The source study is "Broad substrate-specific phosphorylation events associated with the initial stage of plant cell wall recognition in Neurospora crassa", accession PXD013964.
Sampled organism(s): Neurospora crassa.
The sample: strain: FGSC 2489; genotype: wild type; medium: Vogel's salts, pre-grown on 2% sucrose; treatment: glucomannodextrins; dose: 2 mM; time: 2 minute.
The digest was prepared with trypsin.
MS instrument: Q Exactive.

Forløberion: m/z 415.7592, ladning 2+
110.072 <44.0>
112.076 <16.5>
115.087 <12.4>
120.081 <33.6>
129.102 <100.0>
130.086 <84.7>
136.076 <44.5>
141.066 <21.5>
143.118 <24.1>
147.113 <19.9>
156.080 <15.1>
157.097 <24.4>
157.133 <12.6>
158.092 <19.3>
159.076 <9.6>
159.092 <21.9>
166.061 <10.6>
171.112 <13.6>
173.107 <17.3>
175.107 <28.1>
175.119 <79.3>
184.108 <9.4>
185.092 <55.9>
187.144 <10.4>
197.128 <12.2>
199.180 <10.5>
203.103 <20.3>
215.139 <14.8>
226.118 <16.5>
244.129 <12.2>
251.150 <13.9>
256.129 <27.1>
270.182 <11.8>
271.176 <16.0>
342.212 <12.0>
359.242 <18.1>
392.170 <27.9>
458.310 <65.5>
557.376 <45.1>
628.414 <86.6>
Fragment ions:
y1 +R	175.119
y3 +AL	359.242
y4 +V	458.310
y5 +V	557.376
y6 +A	628.414
b2 +TT	203.103
y1-NH3	158.092
y2-NH3	271.176
y3-NH3	342.212
b2-H2O	185.092
b3-H2O	256.129
a2	175.107
int AV-CO	143.118
int AV	171.112
int AVV	270.182
Interpretation: TTAVVALR - high, 99%
Modified residues: none
Calculated mass: 829.5022 Da
Error: +2.0 ppm
Bonds covered: 5 of 7
Order taken from the database: A6-L7